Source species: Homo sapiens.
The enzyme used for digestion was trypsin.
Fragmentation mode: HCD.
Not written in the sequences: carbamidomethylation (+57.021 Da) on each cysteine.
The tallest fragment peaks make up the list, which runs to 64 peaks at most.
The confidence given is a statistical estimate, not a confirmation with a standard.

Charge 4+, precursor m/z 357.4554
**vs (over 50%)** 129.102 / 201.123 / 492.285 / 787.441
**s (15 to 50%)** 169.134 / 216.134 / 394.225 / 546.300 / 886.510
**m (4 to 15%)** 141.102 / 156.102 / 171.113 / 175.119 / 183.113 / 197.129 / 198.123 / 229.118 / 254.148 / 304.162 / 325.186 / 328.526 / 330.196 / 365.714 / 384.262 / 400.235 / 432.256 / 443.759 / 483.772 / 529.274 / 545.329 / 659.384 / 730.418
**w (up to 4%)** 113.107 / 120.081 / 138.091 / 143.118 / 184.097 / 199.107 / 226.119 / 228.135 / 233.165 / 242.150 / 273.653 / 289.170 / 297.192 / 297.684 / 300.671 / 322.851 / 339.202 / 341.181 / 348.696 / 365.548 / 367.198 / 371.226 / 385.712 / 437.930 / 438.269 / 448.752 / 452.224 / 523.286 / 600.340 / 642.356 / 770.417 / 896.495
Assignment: DLSKPVGALNKER
Match probability: 99%
Runners-up: none in contention
Modifications: none
Formula: C61H107N19O20
Calculated monoisotopic mass: 1425.7940 Da
Mass error: -1.0 ppm
Matched intensity: 73%
Protein's organism: Homo sapiens
Observed mass: 1425.792 Da
Order not fixed by the main ion series: none
Annotated peaks:
  169.13 int. PV-CO
  175.12 y1+
  197.13 int. PV
  198.12 int. SK-H2O
  201.12 a2+
  216.13 int. SK
  228.14 int. LN
  229.12 b2+
  242.15 int. GAL
  254.15 int. PVG
  273.65 y4++
  304.16 y2+
  325.19 int. PVGA
  328.53 y9+++
  330.20 y5++
  365.71 y6++
  371.23 y10+++
  385.71 y7-NH3++
  394.23 y7++
  400.24 y11+++
  432.26 y3+
  437.93 y12+++
  438.27 int. PVGAL
  443.76 y8++
  483.77 y9-NH3++
  492.29 y9++
  523.29 b5-H2O+
  529.27 y4-NH3+
  546.30 y4+
  642.36 y5-NH3+
  659.38 y5+
  730.42 y6+
  770.42 y7-NH3+
  787.44 y7+
  886.51 y8+